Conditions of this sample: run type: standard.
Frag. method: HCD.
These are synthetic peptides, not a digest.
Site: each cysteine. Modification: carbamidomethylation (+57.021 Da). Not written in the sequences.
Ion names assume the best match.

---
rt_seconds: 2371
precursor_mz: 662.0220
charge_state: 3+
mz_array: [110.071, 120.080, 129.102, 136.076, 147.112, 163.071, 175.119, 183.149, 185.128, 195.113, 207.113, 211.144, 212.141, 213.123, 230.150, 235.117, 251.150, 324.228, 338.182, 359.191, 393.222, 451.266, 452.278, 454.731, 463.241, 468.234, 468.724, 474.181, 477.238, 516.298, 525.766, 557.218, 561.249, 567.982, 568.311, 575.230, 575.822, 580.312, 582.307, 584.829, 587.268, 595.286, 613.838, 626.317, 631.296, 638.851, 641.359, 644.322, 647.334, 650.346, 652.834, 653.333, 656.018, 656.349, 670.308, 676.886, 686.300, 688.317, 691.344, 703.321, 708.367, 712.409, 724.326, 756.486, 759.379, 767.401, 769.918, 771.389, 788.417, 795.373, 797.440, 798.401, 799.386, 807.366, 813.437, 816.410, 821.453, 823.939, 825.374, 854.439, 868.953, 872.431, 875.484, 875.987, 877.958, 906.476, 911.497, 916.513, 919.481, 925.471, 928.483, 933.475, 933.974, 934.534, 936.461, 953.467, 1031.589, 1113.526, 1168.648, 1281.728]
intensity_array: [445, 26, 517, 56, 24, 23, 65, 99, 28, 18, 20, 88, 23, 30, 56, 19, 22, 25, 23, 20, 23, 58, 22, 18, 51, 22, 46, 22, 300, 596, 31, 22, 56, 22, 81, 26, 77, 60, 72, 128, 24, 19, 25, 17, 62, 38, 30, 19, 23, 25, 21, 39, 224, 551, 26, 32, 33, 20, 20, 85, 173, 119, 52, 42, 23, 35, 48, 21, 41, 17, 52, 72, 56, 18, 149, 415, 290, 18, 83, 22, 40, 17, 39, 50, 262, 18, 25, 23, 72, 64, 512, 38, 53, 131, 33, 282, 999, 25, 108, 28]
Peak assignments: 175.119 (y1), 338.182 (y2), 451.266 (y3), 580.312 (y4), 708.367 (y5), 821.453 (y6), 934.534 (y7), 1031.589 (y8), 516.298 (y8++), 1168.648 (y9), 584.829 (y9++), 1281.728 (y10), 676.886 (y11++), 712.409 (y12++), 769.918 (y13++), 813.437 (y14++), 877.958 (y15++), 928.483 (y16++), 230.150 (b2), 359.191 (b3), 561.249 (b5), 703.321 (b7), 816.410 (b8), 953.467 (b9), 477.238 (b9++), 525.766 (b10++), 582.307 (b11++), 638.851 (b12++), 767.401 (b14++), 823.939 (b15++), 691.344 (y5-NH3), 575.822 (y9-H2O++), 868.953 (y15-H2O++), 919.481 (y16-H2O++), 212.141 (b2-H2O), 213.123 (b2-NH3), 686.300 (b7-NH3), 798.401 (b8-H2O), 799.386 (b8-NH3), 468.234 (b9-H2O++), 468.724 (b9-NH3++), 788.417 (a8), 925.471 (a9), 656.018 (p-H2O+++), 656.349 (p-NH3+++), 183.149 (internal PL-CO), 185.128 (internal AL), 211.144 (internal PL), 235.117 (internal HP), 251.150 (internal LH), 324.228 (internal PLL), 393.222 (internal AALH), 110.071 (H immonium), 136.076 (Y immonium)
Possible identities:
1. KTESDAALHPLLQEIYR: confident
PTMs: none; Elemental formula: C88H142N24O28; Precursor mass error: +0.8 ppm; Cleavages seen: 16 of 16; Residues whose order the peaks leave open: none